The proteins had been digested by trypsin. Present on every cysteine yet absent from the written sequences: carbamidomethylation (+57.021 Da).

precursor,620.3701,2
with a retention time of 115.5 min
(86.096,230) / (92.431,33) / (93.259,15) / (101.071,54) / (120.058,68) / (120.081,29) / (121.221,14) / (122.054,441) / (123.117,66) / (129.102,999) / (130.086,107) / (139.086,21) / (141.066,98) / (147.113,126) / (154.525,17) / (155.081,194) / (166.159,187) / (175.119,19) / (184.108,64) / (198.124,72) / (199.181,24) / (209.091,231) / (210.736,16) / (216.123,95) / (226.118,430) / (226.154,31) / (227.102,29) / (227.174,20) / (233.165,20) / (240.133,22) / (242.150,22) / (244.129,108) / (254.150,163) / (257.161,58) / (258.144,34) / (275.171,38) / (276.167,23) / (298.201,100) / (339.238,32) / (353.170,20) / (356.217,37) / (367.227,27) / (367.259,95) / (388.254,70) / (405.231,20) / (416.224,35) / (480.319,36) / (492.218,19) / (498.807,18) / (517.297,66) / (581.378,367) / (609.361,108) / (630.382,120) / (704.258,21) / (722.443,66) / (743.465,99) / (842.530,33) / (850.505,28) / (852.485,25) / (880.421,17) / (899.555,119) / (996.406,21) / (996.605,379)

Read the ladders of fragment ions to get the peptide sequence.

At charge 2+, a precursor m/z of 620.3701 gives a neutral mass of 1238.726 Da.

y series from the C-terminal end, starting value H2O + H+ (19.018):
y1 147.113: +128.095 = K
y2 275.171: +128.058 = Q
y3 388.254: +113.083 = L/I
y4 517.297: +129.043 = E
y5 630.382: +113.085 = L/I
y6 743.465: +113.083 = L/I
y7 842.530: +99.065 = V
y8 899.555: +57.025 = G
y9 996.605: +97.050 = P
From the last y ion to the whole peptide (MH+): 243.13 = tentatively D + K, or R + S, order unknown

We read the b series from the N-terminus, starting from a proton (1.007):
b2 244.129: +243.122 = tentatively D + K, or R + S, order unknown
b(n) 852.485: +608.356 = a gap, not read here
Mass difference, last b ion to MH+ minus H2O: 369.24 = a gap, not read here

Reading, N- to C-terminus: (243.122 Da)PGVLLELQK (unresolved stretches are given as masses). Each L may be isoleucine.

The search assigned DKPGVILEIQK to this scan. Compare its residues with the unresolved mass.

243.122 Da is DK, whose residues add up to 243.122.
The whole peptide comes to 1238.723 Da, against 1238.726 measured.

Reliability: 99%
Fragment matches: 86.096 Imm-L/I, 101.071 Imm-Q, 129.102 y1-H2O, 130.086 y1-NH3, 147.113 y1, 226.118 b2-H2O, 227.102 b2-NH3, 240.133 b5-H2O^2+, 244.129 b2, 254.150 int(PGV), 257.161 y2-H2O, 258.144 y2-NH3, 275.171 y2, 356.217 int(ILE), 388.254 y3, 480.319 int(PGVIL), 498.807 y9^2+, 517.297 y4, 609.361 int(PGVILE), 630.382 y5, 743.465 y6, 842.530 y7, 852.485 b8, 899.555 y8, 996.605 y9